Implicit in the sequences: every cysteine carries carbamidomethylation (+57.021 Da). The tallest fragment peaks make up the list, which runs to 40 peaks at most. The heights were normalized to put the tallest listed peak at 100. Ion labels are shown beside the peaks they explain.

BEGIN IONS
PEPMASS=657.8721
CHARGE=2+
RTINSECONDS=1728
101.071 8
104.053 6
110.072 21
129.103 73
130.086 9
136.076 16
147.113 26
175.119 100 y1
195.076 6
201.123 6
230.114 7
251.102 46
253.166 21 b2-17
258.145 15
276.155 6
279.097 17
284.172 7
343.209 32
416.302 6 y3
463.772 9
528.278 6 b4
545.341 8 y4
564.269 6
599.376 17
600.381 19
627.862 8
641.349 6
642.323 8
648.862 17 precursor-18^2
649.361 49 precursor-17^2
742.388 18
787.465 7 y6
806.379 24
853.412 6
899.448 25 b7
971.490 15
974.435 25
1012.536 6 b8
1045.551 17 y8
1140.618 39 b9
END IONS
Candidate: LREEIEELKR (99%)
Modified residues: none; Molecular formula: C56H99N17O19; Theoretical neutral mass: 1313.7303 Da; Mass error: -0.5 ppm; Cleavages seen: 6 of 9; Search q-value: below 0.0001; Protein: General vesicular transport factor p115 (USO1, O60763); Protein's organism: Homo sapiens; Precursor neutral mass: 1313.730 Da; Order not fixed by the main ion series: L1-R2, I5-E6

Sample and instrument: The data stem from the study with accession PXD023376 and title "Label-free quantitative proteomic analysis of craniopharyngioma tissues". The sample originates from Homo sapiens. Label-free proteomic comparison of the two craniopharyngioma subtypes, adamantinomatous (ACP) and papillary (PCP), using frozen tumor tissue. Six ACP and six PCP tumors were each analysed by single-run LC-MS/MS to find subtype-associated protein changes. Frozen tumor tissue digested with trypsin; label-free nanoLC-MS/MS on Ultimate 3000 RSLC with EASY-Spray C18 50 cm column coupled to Q Exactive Plus, data-dependent top-15 HCD acquisition. Sample details: material: tumor tissue; clinical group: papillary craniopharyngioma. Protease used: trypsin. Instrument: Q Exactive Plus (fragmentation by HCD).